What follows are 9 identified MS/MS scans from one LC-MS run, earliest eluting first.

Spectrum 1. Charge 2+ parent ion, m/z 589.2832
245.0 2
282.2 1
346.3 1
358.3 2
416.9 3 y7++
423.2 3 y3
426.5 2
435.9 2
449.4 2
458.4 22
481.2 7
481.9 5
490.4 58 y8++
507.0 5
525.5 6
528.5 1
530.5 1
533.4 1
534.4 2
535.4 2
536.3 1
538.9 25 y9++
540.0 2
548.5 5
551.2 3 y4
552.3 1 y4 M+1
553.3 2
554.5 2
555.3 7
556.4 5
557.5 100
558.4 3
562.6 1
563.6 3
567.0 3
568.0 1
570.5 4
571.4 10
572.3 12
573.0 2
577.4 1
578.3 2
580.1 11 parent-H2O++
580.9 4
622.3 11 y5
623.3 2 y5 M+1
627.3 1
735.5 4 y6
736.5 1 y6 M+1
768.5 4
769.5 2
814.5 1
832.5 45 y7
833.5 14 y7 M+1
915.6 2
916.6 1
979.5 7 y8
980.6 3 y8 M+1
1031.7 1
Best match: TPM(+15.99)PIAQM(+15.99)EK
ID confidence: 0.99
Other possibilities: none found
Formula: C49H84N12O17S2; Error: -0.0 ppm; Bonds covered: 7 of 9

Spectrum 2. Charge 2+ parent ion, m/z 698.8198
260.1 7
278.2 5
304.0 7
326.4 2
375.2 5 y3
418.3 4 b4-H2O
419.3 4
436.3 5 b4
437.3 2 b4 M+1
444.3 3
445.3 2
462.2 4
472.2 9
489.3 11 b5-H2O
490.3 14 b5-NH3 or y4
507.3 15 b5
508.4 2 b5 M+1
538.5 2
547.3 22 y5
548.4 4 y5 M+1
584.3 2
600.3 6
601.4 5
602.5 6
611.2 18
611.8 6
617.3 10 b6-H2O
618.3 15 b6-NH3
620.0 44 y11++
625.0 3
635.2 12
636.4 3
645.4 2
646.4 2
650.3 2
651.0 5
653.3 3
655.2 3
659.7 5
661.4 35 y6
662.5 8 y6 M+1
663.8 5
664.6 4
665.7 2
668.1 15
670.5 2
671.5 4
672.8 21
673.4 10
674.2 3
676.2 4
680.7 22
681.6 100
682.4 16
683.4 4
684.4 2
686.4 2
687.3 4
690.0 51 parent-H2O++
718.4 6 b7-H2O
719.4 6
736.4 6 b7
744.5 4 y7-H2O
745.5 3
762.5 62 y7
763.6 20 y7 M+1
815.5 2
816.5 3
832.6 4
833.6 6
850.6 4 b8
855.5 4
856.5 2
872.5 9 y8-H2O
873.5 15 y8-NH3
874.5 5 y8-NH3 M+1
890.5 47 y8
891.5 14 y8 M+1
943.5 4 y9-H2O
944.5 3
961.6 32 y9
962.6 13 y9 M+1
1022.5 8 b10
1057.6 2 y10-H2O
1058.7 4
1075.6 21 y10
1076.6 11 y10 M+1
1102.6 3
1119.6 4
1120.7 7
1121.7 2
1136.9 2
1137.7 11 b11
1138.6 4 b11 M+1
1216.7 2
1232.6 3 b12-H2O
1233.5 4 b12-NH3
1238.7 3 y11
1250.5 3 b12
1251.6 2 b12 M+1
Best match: GTYNAQTNGDDLK
ID confidence: 0.99
Other possibilities: none found
Formula: C57H89N17O24; Error: -1.1 ppm; Bonds covered: 10 of 12

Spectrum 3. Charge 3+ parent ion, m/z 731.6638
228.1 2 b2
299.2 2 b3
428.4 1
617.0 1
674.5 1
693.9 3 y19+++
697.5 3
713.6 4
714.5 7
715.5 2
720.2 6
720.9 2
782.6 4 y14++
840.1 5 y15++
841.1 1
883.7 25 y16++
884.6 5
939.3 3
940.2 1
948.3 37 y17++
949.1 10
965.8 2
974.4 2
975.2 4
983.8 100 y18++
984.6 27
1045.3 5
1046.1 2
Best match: NLAESDTDDAGKENQVETEK
ID confidence: 0.90
Other possibilities: none found
Formula: C87H141N25O41; Error: -1.0 ppm; Bonds covered: 6 of 19

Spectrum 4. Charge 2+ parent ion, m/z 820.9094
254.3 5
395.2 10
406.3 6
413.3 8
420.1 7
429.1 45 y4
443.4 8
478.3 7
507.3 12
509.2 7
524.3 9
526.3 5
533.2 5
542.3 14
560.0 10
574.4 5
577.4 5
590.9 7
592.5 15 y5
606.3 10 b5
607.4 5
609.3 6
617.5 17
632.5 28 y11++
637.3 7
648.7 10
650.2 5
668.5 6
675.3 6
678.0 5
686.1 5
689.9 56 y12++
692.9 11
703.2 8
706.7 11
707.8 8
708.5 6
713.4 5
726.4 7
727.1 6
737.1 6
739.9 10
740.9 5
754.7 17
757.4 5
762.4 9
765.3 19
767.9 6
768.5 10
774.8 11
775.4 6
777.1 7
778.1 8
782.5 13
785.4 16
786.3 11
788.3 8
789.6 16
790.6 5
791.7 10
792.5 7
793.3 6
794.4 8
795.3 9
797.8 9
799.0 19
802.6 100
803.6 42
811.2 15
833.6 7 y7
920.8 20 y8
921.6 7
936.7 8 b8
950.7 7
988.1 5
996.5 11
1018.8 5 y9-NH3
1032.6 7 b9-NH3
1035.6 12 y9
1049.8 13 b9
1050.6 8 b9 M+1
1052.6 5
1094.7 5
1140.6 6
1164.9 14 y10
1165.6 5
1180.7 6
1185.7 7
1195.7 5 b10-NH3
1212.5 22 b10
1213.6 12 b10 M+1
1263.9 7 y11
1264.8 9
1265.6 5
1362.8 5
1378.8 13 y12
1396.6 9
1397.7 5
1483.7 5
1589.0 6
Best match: YVDVEDSKIYPGQK
ID confidence: 0.99
Other possibilities: none found
Formula: C74H113N17O25; Error: -3.1 ppm; Bonds covered: 9 of 13

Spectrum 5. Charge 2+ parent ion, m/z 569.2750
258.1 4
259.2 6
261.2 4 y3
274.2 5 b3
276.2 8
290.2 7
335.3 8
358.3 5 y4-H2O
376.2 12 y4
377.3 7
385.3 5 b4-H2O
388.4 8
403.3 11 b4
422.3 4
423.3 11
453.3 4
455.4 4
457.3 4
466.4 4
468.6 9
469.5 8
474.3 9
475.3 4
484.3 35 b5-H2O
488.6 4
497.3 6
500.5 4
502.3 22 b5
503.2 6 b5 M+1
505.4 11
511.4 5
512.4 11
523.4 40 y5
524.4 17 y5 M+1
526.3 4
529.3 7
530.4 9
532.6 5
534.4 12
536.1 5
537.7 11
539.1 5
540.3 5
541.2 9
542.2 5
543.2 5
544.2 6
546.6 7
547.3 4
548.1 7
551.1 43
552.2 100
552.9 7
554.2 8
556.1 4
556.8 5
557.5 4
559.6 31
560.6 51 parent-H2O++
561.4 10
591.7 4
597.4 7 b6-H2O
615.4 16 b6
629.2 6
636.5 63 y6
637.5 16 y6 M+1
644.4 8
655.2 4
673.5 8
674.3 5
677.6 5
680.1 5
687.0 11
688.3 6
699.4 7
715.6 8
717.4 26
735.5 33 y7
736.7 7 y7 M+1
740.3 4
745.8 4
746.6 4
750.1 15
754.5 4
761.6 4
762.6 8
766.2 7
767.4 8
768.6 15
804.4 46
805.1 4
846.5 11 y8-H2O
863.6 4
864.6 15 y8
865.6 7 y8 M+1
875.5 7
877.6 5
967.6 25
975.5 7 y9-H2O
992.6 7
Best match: SGEEVLFDGGK
ID confidence: 0.99
Other possibilities: none found
Formula: C49H76N12O19; Error: +0.4 ppm; Bonds covered: 6 of 10

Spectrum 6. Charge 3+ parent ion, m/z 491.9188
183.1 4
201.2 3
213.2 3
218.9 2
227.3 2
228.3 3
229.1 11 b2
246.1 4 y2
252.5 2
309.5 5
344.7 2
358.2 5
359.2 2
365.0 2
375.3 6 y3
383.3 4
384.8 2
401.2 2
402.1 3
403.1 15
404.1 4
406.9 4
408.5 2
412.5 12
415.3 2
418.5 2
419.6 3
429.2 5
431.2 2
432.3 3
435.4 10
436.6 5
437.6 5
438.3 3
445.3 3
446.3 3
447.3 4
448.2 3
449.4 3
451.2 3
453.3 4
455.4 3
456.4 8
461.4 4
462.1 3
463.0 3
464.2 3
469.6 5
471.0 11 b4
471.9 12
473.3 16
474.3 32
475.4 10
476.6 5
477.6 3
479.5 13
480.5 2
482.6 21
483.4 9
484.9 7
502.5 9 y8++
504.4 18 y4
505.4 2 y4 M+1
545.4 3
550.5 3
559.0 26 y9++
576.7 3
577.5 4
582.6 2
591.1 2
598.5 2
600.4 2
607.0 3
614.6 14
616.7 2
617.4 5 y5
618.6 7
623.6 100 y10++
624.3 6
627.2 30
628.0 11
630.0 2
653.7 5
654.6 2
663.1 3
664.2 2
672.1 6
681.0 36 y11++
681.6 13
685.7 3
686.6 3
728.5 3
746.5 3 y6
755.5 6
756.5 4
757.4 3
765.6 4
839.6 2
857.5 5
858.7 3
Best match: LDEIEKEIEEAR
ID confidence: 0.99
Other possibilities: none found
Formula: C62H104N16O25; Error: -0.9 ppm; Bonds covered: 9 of 11

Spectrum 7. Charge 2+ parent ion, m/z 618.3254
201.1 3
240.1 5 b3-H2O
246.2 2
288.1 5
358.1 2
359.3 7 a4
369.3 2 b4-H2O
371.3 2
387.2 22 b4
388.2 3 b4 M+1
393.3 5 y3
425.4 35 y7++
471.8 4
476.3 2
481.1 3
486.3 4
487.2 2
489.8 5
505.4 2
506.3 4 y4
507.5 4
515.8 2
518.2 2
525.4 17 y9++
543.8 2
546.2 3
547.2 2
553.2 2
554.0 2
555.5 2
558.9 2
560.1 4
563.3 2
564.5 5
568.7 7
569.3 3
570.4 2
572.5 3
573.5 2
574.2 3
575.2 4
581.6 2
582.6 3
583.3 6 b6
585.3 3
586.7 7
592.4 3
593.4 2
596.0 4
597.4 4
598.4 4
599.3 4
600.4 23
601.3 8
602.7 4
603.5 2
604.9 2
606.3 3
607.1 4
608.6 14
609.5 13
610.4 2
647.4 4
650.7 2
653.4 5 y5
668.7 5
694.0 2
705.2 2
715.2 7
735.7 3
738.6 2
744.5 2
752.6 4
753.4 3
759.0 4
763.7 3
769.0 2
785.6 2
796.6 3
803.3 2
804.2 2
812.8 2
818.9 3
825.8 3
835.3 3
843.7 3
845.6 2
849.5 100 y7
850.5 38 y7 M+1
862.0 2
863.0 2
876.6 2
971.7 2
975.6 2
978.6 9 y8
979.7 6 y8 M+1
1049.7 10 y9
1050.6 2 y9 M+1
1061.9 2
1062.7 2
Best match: VSAEPVM(+15.99)LFAR
ID confidence: 0.99
Other possibilities: none found
Formula: C55H90N14O16S; Error: -1.4 ppm; Bonds covered: 6 of 10

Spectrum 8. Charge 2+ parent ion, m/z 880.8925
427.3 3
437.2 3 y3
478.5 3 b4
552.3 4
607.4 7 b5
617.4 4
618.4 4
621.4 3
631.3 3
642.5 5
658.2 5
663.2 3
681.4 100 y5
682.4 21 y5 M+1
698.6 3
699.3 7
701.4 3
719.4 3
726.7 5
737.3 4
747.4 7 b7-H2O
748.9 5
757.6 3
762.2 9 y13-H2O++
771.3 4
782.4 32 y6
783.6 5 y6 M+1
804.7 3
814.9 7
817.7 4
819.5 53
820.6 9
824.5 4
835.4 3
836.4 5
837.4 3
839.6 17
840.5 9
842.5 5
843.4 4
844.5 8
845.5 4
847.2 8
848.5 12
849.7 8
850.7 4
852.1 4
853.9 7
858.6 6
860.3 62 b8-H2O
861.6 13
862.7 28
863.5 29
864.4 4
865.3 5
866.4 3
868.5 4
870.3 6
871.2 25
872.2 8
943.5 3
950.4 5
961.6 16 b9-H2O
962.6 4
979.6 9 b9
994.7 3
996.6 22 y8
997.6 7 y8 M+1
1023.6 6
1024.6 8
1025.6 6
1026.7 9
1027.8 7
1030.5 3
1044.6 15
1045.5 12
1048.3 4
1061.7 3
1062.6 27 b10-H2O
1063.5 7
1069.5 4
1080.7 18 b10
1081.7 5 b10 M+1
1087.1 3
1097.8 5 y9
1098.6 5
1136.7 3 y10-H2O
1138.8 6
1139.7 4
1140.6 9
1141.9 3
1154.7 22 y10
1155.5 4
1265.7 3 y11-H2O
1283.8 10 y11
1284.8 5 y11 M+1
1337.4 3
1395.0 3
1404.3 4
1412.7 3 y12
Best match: GYQEEGTITTPFDM(+15.99)R
ID confidence: 0.99
Other possibilities: none found
Formula: C75H113N19O28S; Error: -1.1 ppm; Bonds covered: 8 of 14

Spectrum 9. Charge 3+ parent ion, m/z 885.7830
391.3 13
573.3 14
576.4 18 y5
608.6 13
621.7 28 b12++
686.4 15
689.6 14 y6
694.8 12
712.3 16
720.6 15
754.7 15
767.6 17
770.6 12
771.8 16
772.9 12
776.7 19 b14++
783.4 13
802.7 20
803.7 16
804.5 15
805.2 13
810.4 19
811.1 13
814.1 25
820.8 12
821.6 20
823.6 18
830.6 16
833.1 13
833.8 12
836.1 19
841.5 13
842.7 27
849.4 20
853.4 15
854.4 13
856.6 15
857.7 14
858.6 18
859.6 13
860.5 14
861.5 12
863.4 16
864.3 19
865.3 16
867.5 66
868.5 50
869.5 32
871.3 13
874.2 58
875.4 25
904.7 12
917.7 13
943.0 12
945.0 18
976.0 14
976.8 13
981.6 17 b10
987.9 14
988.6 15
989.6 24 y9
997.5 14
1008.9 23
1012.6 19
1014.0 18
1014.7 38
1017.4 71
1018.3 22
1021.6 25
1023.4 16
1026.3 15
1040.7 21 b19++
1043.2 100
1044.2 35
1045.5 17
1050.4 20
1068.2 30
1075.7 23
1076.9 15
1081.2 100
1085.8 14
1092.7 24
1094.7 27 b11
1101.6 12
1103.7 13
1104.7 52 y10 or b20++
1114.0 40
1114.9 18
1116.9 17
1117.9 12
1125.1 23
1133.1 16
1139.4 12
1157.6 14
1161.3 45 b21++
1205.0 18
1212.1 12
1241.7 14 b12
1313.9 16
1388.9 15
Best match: IAGNLGLDNLIM(+15.99)FYDANDIQLSTK
ID confidence: 0.90
Other possibilities: none found
Formula: C117H187N29O39S; Error: +0.4 ppm; Bonds covered: 8 of 23

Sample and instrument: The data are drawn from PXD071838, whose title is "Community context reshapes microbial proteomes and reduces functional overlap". enzyme=trypsin. Method used for fragmentation: CID. MS2 resolution: low (0.5 m/z tolerance).